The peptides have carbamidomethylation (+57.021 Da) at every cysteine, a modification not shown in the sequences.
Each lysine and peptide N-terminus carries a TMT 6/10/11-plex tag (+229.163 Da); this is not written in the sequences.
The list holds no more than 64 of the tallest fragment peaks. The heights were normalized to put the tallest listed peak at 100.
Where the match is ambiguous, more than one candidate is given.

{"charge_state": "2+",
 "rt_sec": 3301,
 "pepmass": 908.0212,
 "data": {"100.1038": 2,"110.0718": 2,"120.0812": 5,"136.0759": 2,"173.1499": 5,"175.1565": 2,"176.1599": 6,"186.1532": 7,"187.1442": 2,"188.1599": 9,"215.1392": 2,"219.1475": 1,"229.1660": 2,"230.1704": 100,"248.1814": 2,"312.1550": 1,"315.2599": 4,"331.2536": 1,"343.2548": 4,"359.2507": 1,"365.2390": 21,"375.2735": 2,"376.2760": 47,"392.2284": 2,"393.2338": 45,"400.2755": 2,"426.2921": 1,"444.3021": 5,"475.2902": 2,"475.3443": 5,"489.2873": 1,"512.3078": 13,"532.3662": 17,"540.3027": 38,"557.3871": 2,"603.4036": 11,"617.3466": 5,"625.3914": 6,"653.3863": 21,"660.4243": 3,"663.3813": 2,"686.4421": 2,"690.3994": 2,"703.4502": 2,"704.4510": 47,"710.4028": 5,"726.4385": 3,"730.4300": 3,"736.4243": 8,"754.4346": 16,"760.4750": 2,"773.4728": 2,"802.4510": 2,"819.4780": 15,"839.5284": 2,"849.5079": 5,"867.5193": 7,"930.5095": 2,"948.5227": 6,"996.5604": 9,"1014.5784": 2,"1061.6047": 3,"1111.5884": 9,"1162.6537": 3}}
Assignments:
376.2760 y1 +K
475.3443 y2 +V
532.3662 y3 +G
603.4036 y4 +A
704.4510 y5 +T
819.4780 y6 +N[+0.9840]
948.5227 y7 +E
1061.6047 y8 +L
1162.6537 y9 +T
393.2338 b1 +Y
540.3027 b2 +F
653.3863 b3 +L
754.4346 b4 +T
867.5193 b5 +L
996.5604 b6 +E
1111.5884 b7 +N[+0.9840]
359.2507 y1-NH3
686.4421 y5-H2O
802.4510 y6-NH3
930.5095 y7-H2O
736.4243 b4-H2O
849.5079 b5-H2O
365.2390 a1
512.3078 a2
625.3914 a3
726.4385 a4
839.5284 a5
187.1442 internal LT-CO
215.1392 internal LT
475.2902 internal FLTL
120.0812 immonium F
136.0759 immonium Y
230.1704 cleaved tag
Best hit: YFLTLEN[+0.9840]TAGVK (very high)
Monoisotopic mass: 1814.0231 Da; Precursor error: +2.6 ppm; Intensity explained: 84%; Bonds covered: 11 of 11; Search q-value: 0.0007; Protein: Titin (Ttn, A2ASS6); Location: 30507-30518

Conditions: Sample from Mus musculus. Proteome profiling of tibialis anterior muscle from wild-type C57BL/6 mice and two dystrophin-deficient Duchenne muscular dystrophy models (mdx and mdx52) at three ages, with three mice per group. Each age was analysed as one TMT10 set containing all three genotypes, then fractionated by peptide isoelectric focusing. The sample: strain: C57BL/6 background; material: tibialis anterior muscle; health: mixed: healthy and Duchenne muscular dystrophy models; multiplexed genotypes: wild type, mdx, mdx52 (3 mice each); fraction: IEF fraction 33. The proteins were cleaved with trypsin. The fragmentation method was HCD, and the measurements were made on Q Exactive.